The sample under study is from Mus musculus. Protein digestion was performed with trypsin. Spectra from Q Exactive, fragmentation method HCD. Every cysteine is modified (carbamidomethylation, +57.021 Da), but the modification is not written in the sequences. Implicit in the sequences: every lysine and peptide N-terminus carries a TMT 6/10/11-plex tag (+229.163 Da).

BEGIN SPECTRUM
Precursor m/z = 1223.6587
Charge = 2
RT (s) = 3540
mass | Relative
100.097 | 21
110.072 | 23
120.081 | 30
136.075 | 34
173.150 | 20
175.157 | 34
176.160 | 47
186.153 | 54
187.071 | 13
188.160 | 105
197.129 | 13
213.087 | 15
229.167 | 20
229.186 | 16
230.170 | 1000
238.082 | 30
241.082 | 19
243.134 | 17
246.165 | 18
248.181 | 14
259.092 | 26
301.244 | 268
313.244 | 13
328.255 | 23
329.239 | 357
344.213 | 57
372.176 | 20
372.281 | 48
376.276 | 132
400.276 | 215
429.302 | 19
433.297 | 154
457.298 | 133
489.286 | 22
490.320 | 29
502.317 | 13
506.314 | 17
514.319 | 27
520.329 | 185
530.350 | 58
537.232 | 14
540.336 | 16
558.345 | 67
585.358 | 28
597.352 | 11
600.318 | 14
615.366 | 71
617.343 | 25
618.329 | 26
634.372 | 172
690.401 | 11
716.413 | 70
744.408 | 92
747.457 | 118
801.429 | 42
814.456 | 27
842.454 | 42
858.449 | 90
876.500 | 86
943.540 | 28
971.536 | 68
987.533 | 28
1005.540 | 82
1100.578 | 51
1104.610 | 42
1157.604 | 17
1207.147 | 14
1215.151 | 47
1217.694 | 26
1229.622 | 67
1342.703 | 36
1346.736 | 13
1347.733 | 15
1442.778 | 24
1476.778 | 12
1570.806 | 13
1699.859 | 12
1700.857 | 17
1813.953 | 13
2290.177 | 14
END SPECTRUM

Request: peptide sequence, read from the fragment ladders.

Precursor record: m/z 1223.6587 | charge 2+ | neutral mass 2445.303 Da.

Start at 19.018 (water plus a proton) and follow the y series from the C-terminus:
y1 376.276: +357.258 = K(+229.16)
y2 433.297: +57.021 = G
y3 520.329: +87.032 = S
y4 634.372: +114.043 = N
y5 747.457: +113.085 = L/I
y6 876.500: +129.043 = E
y7 1005.540: +129.040 = E
y8 1104.610: +99.070 = V
y9 1217.694: +113.084 = L/I
y10 1346.736: +129.042 = E
Last y ion to MH+: 1099.57 = an unresolved gap

b series (read from the N-terminus; start 1.007, a proton):
b1 329.239: +328.232 = V with the terminal +229.16
b2 400.276: +71.037 = A
b3 457.298: +57.022 = G
b4 558.345: +101.047 = T
b5 615.366: +57.021 = G
b6 744.408: +129.042 = E
b7 801.429: +57.021 = G
b8 858.449: +57.020 = G
b9 971.536: +113.087 = L/I
b10 1100.578: +129.042 = E
b11 1229.622: +129.044 = E
b12 1342.703: +113.081 = L/I
b14 1570.806: +228.103 = a mass that would fit D + L/I, or E + V, or M + P, or N + N
b15 1699.859: +129.053 = E

The match is VAGTGEGGLEELVEELNSGK (calculated mass 2445.300 Da). The masses do not tell L from I, so that choice is not read from the ladders.

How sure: very high, 99%
Annotation: y1 at 376.276, y2 at 433.297, y3 at 520.329, y4 at 634.372, y5 at 747.457, y6 at 876.500, y7 at 1005.540, y8 at 1104.610, y9 at 1217.694, y10 at 1346.736, b1 at 329.239, b2 at 400.276, b3 at 457.298, b4 at 558.345, b5 at 615.366, b6 at 744.408, b7 at 801.429, b8 at 858.449, b9 at 971.536, b10 at 1100.578, b11 at 1229.622, b12 at 1342.703, b14 at 1570.806, b15 at 1699.859, y3-H2O at 502.317, y4-NH3 at 617.343, y7-H2O at 987.533, y15-H2O at 1813.953, b4-H2O at 540.336, b5-H2O at 597.352, a1 at 301.244, a2 at 372.281, a3 at 429.302, a4 at 530.350, a6 at 716.413, a9 at 943.540, parent-NH3++ at 1215.151, int. GE at 187.071, int. EE-H2O at 241.082, int. LE at 243.134, int. EE at 259.092, int. LEE at 372.176, whole tag at 230.170, y10 isotope at 1347.733, b15 isotope at 1700.857